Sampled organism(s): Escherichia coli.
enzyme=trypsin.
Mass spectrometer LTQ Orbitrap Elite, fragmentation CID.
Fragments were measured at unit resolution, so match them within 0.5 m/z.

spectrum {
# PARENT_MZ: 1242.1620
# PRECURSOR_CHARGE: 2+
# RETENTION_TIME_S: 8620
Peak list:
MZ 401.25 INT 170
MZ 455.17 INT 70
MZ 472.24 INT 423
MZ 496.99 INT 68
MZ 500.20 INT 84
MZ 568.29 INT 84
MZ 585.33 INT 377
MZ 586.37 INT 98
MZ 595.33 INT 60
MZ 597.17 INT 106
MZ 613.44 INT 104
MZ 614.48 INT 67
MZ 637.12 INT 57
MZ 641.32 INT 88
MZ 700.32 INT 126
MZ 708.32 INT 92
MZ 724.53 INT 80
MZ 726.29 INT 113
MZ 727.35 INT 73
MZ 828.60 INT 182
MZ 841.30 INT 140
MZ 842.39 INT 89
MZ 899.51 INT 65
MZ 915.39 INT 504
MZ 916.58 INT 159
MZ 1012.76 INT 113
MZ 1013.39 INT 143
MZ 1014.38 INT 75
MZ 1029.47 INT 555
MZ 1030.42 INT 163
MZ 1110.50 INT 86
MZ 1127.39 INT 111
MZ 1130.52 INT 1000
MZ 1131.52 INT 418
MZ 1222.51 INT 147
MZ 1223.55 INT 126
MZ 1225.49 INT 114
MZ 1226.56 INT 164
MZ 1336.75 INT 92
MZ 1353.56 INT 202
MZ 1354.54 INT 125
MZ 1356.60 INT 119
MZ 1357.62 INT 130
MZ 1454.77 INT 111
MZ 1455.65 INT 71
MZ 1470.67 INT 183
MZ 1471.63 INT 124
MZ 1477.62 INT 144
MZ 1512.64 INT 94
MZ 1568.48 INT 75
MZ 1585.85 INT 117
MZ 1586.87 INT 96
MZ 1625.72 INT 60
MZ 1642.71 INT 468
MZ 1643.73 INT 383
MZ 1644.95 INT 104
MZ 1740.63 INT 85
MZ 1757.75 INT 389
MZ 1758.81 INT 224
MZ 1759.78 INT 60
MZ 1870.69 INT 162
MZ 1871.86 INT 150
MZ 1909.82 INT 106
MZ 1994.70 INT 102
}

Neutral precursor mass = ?
2482.309 Da; that is (m/z − 1.00728) times 2.

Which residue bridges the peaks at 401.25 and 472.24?
Difference 70.99, in line with alanine (A) (residue mass 71.04).

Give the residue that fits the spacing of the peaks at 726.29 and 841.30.
Delta = 115.01; match: aspartate (D) (residue mass 115.03).

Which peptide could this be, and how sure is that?
1. AEGEILLDGDNILTNSQDIALLR: almost certain, 99%

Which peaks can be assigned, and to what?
[(401.25, "y3"), (455.17, "y4-NH3"), (472.24, "y4"), (500.20, "b5"), (568.29, "y5-NH3"), (585.33, "y5"), (586.37, "y5 isotope"), (595.33, "b6-H2O"), (700.32, "y6"), (708.32, "b7-H2O"), (726.29, "b7"), (841.30, "b8"), (842.39, "b8 isotope"), (915.39, "y8"), (916.58, "y8 isotope"), (1013.39, "b10"), (1014.38, "b10 isotope"), (1029.47, "y9"), (1030.42, "y9 isotope"), (1127.39, "b11"), (1130.52, "y10"), (1131.52, "y10 isotope"), (1222.51, "b12-H2O"), (1223.55, "b12-H2O isotope"), (1225.49, "y11-H2O"), (1226.56, "y11-NH3"), (1353.56, "b13"), (1354.54, "b13 isotope"), (1356.60, "y12"), (1454.77, "b14"), (1455.65, "b14 isotope"), (1470.67, "y13"), (1471.63, "y13 isotope"), (1568.48, "b15"), (1585.85, "y14"), (1586.87, "y14 isotope"), (1625.72, "y15-NH3"), (1642.71, "y15"), (1643.73, "y15 isotope"), (1757.75, "y16"), (1758.81, "y16 isotope")]

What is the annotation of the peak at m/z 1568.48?
At m/z 1568.48 the ion is b15, which denotes the first 15 residues (AEGEILLDGDNILTN), charge 1+.

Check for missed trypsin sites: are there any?
None.

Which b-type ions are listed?
b5, b7, b8, b10, b11, b13, b14 and b15.